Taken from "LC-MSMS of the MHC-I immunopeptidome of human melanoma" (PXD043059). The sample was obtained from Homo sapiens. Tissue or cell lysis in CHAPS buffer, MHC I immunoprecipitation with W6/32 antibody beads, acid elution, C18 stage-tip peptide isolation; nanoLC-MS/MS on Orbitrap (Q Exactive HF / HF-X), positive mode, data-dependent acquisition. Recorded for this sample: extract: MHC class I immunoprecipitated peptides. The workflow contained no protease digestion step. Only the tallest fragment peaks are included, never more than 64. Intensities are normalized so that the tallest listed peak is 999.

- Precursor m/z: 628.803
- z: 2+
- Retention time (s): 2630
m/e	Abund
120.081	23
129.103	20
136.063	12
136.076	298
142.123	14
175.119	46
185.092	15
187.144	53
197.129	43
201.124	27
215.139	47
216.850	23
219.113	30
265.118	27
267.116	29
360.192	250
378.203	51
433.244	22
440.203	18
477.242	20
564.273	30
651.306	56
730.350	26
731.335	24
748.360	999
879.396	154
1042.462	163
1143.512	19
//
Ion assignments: 175.119: y1, 477.242: y5, 564.273: y6, 651.306: y7, 748.360: y8, 879.396: y9, 440.203: y9(2+), 1042.462: y10, 1143.512: y11, 215.139: b2, 378.203: b3, 730.350: y8-H2O, 731.335: y8-NH3, 197.129: b2-H2O, 360.192: b3-H2O, 187.144: a2, 185.092: internal-PS, 265.118: internal-TY, 136.076: Imm-Y
Sequence: LTYMPSSSGSAR - 0.99
Mods: none
Elemental formula: C52H85N15O19S
Cleavages seen: 8 of 11
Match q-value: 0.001
Taxon: Homo sapiens
Order not fixed by the main ion series: S8-A11